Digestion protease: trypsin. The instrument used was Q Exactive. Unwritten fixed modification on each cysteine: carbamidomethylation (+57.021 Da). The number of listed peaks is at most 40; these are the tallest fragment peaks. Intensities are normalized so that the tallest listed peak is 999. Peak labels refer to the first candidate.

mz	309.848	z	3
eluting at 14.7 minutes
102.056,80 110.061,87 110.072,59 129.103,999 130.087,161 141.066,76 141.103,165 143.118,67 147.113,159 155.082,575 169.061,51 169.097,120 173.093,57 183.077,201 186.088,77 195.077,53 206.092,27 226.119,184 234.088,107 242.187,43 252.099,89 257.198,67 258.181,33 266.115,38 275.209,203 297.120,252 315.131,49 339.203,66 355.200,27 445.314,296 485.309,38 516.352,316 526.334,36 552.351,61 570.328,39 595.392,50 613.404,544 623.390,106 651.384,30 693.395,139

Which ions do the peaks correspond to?
129.103 -> y1-H2O, 613.404 -> y6, 516.352 -> y5, 445.314 -> y4, 297.120 -> b3-H2O, 275.209 -> y2, 183.077 -> b2-H2O, 226.119 -> internal PAG, 141.103 -> internal PA-CO, 130.087 -> y1-NH3, 147.113 -> y1, 169.097 -> internal PA, 102.056 -> a1, 186.088 -> internal AN, 257.198 -> y2-H2O, 339.203 -> internal PAGI, 173.093 -> a2, 315.131 -> b3, 242.187 -> internal IK, 258.181 -> y2-NH3

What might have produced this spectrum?
EANPAGIKK (prob. 99%)

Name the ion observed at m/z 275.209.
m/z 275.209 is assigned as y2, that is, the last 2 residues (KK), charge 1+.

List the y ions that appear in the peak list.
y1, y2, y4, y5 and y6.

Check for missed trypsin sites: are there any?
The number of missed sites is 1: after K8.